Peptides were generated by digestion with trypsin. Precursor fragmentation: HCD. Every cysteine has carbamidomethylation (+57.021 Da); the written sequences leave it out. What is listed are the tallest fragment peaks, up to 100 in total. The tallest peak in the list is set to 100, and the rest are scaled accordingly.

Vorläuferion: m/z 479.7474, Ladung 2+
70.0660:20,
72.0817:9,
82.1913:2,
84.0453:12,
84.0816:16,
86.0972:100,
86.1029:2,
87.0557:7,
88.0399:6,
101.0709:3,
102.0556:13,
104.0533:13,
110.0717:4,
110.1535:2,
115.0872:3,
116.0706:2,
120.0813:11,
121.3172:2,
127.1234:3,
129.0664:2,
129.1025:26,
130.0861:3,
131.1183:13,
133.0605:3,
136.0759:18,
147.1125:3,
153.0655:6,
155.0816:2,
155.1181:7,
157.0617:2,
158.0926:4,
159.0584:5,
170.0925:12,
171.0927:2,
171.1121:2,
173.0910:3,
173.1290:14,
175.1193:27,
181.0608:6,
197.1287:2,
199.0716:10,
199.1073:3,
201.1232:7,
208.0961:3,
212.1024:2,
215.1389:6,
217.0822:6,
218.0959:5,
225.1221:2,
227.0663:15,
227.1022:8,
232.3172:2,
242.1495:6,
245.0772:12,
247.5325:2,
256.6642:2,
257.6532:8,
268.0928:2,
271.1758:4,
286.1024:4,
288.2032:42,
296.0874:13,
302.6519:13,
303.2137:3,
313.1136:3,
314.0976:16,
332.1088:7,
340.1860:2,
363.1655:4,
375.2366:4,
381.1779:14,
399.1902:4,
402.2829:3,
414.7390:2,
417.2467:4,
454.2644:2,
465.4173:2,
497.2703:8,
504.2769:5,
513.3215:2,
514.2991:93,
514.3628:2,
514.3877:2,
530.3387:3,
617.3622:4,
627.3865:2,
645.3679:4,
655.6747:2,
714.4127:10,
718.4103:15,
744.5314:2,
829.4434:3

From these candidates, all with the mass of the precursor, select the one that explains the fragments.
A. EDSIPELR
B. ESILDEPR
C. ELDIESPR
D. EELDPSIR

Option A. Matched b and y fragment ions: 10 for A, 3 for B, 2 for C and 4 for D.

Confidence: firm, 99%
Peak assignments: 70.07 is P immonium, 84.05 is E-H2O immonium, 86.10 is L/I immonium, 88.04 is D immonium, 102.06 is a1, 158.09 is y1-NH3, 173.13 is internal SI-CO, 175.12 is y1, 199.11 is internal PE-CO, 201.12 is internal SI, 217.08 is a2, 227.07 is b2-H2O, 227.10 is internal PE, 245.08 is b2, 257.65 is y4^2, 271.18 is y2-NH3, 288.20 is y2, 314.10 is b3-H2O, 332.11 is b3, 340.19 is internal IPE, 417.25 is y3, 497.27 is y4-NH3, 514.30 is y4, 627.39 is y5, 714.41 is y6, 829.44 is y7
Probably co-isolated: LQTLELSR (2+), giving 242.15 is b2, 375.24 is y3, 504.28 is y4, 617.36 is y5, 718.41 is y6